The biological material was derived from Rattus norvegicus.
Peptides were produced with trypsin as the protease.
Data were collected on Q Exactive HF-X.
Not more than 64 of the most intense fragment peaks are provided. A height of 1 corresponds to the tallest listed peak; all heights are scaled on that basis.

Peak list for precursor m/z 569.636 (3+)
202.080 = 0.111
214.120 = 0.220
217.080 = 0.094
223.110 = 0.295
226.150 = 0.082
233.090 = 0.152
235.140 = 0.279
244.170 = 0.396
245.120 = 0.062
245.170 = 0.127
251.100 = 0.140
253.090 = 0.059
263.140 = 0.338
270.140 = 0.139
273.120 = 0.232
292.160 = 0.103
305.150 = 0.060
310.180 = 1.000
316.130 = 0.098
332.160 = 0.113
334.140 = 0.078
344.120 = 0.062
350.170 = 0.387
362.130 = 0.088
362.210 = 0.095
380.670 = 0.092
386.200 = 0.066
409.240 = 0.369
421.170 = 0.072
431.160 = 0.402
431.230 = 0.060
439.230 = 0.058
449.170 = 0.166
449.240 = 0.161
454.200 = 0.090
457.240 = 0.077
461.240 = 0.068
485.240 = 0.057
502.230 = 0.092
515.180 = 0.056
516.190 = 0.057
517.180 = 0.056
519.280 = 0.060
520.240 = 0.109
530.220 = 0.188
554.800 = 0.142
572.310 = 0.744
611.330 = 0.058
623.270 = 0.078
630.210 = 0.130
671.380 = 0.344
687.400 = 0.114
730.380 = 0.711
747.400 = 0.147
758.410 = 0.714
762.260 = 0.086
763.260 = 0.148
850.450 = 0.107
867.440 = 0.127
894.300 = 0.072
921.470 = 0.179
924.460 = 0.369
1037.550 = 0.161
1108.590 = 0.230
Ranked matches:
1. NVSGGAIALGHPLGGSGSR (very likely)
Mods: none
Matched intensity: 25%
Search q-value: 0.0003
Protein: 3-ketoacyl-CoA thiolase, mitochondrial (Acaa2, P13437)
Residues: 342-360
Observed mass: 1705.886 Da
Residues whose order the peaks leave open: N1-V2, S3-A6, P12-L13, G14-R19
Marked peaks: {"730.38": "y8", "924.46": "y10", "223.11": "y5-H2O^2", "273.12": "SGGA internal", "1108.59": "y12", "214.12": "b2", "1037.55": "y11", "747.40": "y17^2", "554.80": "y12^2", "867.44": "y9", "520.24": "y6", "502.23": "y6-H2O", "245.12": "y2-NH3", "519.28": "y11^2", "611.33": "y13^2"}